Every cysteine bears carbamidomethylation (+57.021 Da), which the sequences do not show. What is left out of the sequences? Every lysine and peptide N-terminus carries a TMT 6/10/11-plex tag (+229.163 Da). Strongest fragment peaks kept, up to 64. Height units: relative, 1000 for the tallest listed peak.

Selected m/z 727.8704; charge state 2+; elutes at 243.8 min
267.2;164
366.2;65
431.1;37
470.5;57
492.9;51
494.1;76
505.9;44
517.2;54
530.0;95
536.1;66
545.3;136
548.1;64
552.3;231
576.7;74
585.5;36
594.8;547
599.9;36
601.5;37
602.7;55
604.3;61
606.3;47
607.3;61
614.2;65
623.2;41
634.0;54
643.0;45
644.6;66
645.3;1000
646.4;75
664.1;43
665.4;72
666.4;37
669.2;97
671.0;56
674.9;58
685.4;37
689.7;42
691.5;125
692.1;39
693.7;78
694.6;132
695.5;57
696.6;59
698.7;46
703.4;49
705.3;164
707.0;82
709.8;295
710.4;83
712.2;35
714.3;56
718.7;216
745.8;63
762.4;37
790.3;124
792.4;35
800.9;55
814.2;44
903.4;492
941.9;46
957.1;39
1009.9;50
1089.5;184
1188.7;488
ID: DDGSSVIWVTF, probability 0.99
Modifications: only the fixed ones
Chemical formula: C64[13C]4H100N13[15N]O21
Calculated monoisotopic mass: 1453.7292 Da
Explained intensity: 33%
Backbone bonds with an ion: 7 of 10
From protein: Coactosin-like protein (Cotl1, B0BNA5)
Order not fixed by the main ion series: D1-G3, T10-F11
Annotation:
267.2 y2
366.2 y3
517.2 b3
552.3 y4
604.3 b4
665.4 y5
666.4 y5+i
691.5 b5
718.7 p-18^2
762.4 a6
790.3 b6
903.4 b7
1089.5 b8
1188.7 b9

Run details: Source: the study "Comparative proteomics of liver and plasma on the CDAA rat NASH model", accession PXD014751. Sample: Rattus norvegicus. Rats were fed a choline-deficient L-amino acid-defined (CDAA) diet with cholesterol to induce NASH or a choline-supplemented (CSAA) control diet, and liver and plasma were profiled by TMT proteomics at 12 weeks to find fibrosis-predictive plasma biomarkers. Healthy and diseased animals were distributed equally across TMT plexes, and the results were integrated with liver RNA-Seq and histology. Sample details: strain: Han Wistar (RjHan:WI); time: 12 weeks on diet; diet: CDAA and CSAA animals mixed in one TMT plex. enzyme=trypsin. Acquisition details: instrument Orbitrap Fusion Lumos, fragmentation CID. Low-resolution MS/MS; allow 0.5 m/z on fragment masses.